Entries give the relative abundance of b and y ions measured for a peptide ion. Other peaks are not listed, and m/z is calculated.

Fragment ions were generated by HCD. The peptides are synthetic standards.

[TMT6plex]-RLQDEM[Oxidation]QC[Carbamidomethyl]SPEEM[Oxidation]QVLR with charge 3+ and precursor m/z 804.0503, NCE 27
175.119 158 y1
288.203 53 y2
371.724 999 b4^2
436.245 263 b5^2
509.255 263 y8^2
509.763 263 b6^2
552.771 53 y9^2
573.792 158 b7^2
653.808 315 b8^2
662.365 53 y5
697.324 473 b9^2
791.408 53 y6
810.371 105 b11^2
874.893 53 b12^2
1017.503 158 y8
1018.519 105 b6
1104.535 53 y9

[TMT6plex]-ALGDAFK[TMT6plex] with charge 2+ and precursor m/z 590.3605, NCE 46
301.207 989 b1
376.276 490 y1
414.291 260 b2
440.260 20 y6^2
471.313 130 b3
523.344 230 y2
586.340 999 b4
594.381 400 y3
657.377 200 b5
709.408 60 y4
766.430 130 y5
804.445 50 b6
879.514 70 y6

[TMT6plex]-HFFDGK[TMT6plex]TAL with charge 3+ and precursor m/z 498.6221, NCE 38
132.102 90 y1
184.118 60 b1^2
203.139 50 y2
257.652 150 b2^2
331.187 80 b3^2
367.229 999 b1
388.700 270 b4^2
417.211 160 b5^2
514.298 579 b2
595.840 220 b6^2
646.364 60 b7^2
661.366 30 b3
681.882 30 b8^2
718.466 100 y5
776.393 50 b4
833.493 100 y6
980.561 20 y7

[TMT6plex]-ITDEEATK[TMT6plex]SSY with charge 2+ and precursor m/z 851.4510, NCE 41
182.081 10 y1
343.254 579 b1
444.302 160 b2
559.329 999 b3
673.882 80 b8^2
688.371 390 b4
713.403 280 y4
717.398 50 b9^2
760.914 30 b10^2
814.451 240 y5
817.414 679 b5
885.488 200 y6
888.451 340 b6
989.499 160 b7
1014.531 90 y7
1143.573 140 y8
1258.600 60 y9
1359.648 120 y10

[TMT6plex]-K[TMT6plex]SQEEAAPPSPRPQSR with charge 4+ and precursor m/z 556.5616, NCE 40
175.119 330 y1
262.151 20 y2
294.218 80 b1^2
337.734 60 b2^2
341.189 30 y9^3
370.712 140 y6^2
401.763 140 b3^2
462.754 70 y8^2
466.284 250 b4^2
487.262 330 y4
511.281 340 y9^2
530.806 819 b5^2
546.799 90 y10^2
566.324 999 b6^2
579.661 30 b12^3
582.318 150 y11^2
601.843 979 b7^2
646.839 120 y12^2
683.709 150 b15^3
711.360 80 y13^2
740.416 30 y6
742.411 50 b10^2
818.906 110 y15^2
924.501 50 y8
1021.554 70 y9
1131.641 30 b6
1202.678 50 b7

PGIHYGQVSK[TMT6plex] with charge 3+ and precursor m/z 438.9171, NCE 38
155.081 80 b2
232.158 20 y2^2
268.166 30 b3
284.648 20 b5^2
313.158 50 b6^2
376.276 450 y1
377.188 40 b7^2
405.224 240 b4
463.308 999 y2
524.293 20 y7^2
562.376 220 y3
568.288 40 b5
625.309 90 b6
690.435 10 y4
747.456 80 y5
753.368 70 b7
910.520 30 y6

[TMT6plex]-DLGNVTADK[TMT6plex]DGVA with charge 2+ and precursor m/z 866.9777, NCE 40
345.197 999 b1
458.281 190 b2
515.303 160 b3
629.346 509 b4
686.895 120 b9^2
718.430 589 y5
728.414 370 b5
744.409 420 b10^2
772.920 160 b11^2
829.462 190 b6
833.457 160 y6
904.494 160 y7
1005.541 180 y8
1015.526 380 b8
1218.653 80 y10

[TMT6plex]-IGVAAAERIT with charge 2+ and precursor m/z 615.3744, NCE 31
120.066 30 y1
233.150 50 y2
343.254 430 b1
389.251 230 y3
400.276 120 b2
499.303 999 b8^2
518.293 20 y4
555.845 460 b9^2
570.381 190 b4
589.330 40 y5
641.418 240 b5
660.367 70 y6
712.456 200 b6
731.405 200 y7
830.473 40 y8
841.498 180 b7
887.495 420 y9